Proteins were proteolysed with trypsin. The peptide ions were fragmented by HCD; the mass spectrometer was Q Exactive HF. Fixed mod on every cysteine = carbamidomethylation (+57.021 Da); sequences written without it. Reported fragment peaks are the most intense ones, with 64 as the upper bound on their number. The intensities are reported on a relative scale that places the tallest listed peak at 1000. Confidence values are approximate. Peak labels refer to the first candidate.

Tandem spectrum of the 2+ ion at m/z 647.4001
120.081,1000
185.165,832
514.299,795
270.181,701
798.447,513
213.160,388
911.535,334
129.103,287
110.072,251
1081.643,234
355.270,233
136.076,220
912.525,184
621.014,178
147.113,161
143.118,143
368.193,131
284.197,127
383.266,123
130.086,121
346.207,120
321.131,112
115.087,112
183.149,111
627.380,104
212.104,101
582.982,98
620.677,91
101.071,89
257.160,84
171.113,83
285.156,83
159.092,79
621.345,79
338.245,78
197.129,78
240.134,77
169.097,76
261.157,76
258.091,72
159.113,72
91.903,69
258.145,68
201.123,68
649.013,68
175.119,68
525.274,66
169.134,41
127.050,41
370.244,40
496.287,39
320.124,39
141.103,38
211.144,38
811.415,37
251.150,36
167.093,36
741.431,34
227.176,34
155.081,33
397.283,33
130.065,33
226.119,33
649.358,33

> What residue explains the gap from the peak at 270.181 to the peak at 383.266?
A residue mass of 113.084, that of leucine or isoleucine (L/I), matches the observed gap of 113.085.

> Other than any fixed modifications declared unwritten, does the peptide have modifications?
No modifications to list.

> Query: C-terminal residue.
That is lysine (K).

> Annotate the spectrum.
101.071: Q immonium | 129.103: y1-H2O | 130.086: y1-NH3 | 141.103: internal-PA-CO | 143.118: internal-GL-CO | 147.113: y1 | 169.097: internal-PA | 171.113: internal-GL | 183.149: internal-LP-CO | 185.165: a2 | 211.144: internal-LP | 213.160: b2 | 227.176: internal-LL | 240.134: internal-PAA | 257.160: y2-H2O | 258.145: y2-NH3 | 270.181: b3 | 284.197: internal-GLL | 285.156: internal-LGN | 346.207: y3 | 355.270: a4 | 368.193: internal-PAAQ | 383.266: b4 | 514.299: y5 | 627.380: y6 | 741.431: y7 | 798.447: y8 | 911.535: y9 | 1081.643: y11

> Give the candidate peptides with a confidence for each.
LVGLLGNLPAAQK
ID confidence: near certain, 99%

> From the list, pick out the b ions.
b2, b3 and b4.

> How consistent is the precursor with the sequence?
By calculation the m/z is 647.3981, which means an error of +3.1 ppm.

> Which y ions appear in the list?
y1, y3, y5, y6, y7, y8, y9 and y11.